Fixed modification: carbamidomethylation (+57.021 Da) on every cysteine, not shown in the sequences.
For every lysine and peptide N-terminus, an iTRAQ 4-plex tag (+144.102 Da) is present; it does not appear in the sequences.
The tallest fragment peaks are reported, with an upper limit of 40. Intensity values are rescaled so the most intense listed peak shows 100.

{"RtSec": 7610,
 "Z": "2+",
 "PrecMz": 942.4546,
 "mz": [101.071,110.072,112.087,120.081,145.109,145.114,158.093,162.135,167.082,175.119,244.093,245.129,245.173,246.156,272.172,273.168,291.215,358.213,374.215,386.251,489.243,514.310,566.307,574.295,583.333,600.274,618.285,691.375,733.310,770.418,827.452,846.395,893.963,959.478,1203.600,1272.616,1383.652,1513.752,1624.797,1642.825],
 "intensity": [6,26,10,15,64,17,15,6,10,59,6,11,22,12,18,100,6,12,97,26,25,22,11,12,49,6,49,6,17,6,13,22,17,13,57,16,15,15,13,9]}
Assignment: QLQS[Phospho]PFILDEDQAR
ID confidence: almost certain
Mods: phosphorylation on S4 | Calculated monoisotopic mass: 1882.8948 Da | Share of listed intensity explained: 81% | Cleavages seen: 12 of 13 | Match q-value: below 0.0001 | From protein: UDP-N-acetylhexosamine pyrophosphorylase-like protein 1 (Uap1l1, Q3TW96)
Peak assignments:
| m/z | ion |
|---|---|
| 101.071 | immonium Q |
| 112.087 | immonium R-NH3 |
| 120.081 | immonium F |
| 145.109 | tag ion |
| 158.093 | y1-NH3 |
| 175.119 | y1 |
| 244.093 | internal DQ |
| 245.129 | internal PF |
| 245.173 | a1 |
| 246.156 | y2 |
| 273.168 | b1 |
| 358.213 | internal PFI |
| 374.215 | y3 |
| 386.251 | b2 |
| 489.243 | y4 |
| 514.310 | b3 |
| 583.333 | b4-H3PO4 |
| 600.274 | y5-H2O |
| 618.285 | y5 |
| 733.310 | y6 |
| 827.452 | b6-H3PO4 |
| 846.395 | y7 |
| 959.478 | y8 |
| 1203.600 | y10 |
| 1272.616 | y11-H3PO4 |
| 1513.752 | y13-H3PO4 |

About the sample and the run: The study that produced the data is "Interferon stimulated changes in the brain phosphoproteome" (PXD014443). Sample organism: Mus musculus. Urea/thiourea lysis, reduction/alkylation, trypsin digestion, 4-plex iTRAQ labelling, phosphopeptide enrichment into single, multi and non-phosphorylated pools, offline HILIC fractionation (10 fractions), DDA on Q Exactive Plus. Peptides were produced with trypsin as the protease.